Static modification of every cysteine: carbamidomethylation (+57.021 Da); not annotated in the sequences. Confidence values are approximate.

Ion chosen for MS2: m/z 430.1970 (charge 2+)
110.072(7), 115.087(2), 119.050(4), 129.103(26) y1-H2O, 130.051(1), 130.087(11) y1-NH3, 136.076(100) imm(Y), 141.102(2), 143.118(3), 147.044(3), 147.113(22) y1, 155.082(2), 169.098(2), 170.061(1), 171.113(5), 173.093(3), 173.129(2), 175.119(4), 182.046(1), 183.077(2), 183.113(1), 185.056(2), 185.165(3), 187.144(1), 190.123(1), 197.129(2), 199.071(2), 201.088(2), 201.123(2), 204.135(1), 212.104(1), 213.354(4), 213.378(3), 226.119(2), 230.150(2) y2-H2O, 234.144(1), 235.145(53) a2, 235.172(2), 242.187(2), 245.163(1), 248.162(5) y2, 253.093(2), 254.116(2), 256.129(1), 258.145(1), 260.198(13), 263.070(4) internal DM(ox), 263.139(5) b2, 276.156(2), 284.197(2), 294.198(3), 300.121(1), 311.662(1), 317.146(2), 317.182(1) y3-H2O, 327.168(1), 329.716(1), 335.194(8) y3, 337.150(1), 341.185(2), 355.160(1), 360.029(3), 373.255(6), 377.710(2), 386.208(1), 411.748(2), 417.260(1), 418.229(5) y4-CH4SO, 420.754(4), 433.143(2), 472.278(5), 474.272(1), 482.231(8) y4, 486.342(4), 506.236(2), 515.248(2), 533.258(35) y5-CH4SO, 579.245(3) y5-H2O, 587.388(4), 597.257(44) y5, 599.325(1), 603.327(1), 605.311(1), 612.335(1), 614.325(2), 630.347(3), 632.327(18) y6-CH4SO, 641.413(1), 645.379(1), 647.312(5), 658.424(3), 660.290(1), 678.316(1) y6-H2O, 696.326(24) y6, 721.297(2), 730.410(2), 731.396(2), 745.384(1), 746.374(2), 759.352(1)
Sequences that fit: {"YVDM(ox)STK": 0.99}
PTMs: oxidation on M4; Formula: C36H58N8O14S; Calculated monoisotopic mass: 858.3793 Da; Mass error: +0.1 ppm; Bonds covered: 6 of 6; Protein's organism: Danio rerio

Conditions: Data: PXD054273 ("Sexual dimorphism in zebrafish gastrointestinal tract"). This sample is of Danio rerio origin. Experimental condition: material: gastrointestinal tract. Protease for the digest: trypsin. Instrument = Q Exactive HF; fragmentation = HCD.